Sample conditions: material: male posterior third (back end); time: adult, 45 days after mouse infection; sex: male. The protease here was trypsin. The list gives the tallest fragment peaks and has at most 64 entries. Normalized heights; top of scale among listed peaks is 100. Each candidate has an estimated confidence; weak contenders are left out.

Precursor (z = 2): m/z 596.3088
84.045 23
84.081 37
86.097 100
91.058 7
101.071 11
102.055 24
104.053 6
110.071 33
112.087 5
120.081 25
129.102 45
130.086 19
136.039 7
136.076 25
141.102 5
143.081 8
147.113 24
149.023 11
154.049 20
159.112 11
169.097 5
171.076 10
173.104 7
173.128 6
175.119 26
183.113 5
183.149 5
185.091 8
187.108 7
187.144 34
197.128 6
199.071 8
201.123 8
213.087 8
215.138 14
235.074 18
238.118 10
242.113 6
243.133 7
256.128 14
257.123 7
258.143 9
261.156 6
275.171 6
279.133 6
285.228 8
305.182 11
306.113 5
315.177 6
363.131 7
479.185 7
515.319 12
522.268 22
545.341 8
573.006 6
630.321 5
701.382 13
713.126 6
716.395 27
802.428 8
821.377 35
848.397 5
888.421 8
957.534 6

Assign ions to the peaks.
y1 +K (147.113); y2 +Q (275.171); y7 (716.395); y10 +AGL (957.534); b2 +SM(ox) (235.074); b3 +A (306.113); b4 +G (363.131); y1-18 (129.102); y1-17 (130.086); y2-17 (258.143); b2-64 (171.076); b3-64 (242.113); imm Q-17 (84.045); imm K-17 (84.081); imm L/I (86.097); imm Q (101.071); imm M (104.053)

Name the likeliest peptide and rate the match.
SM(ox)AGLPSGSIQK
Match confidence: 90%

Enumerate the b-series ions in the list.
b2, b3 and b4.

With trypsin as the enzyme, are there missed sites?
No, none.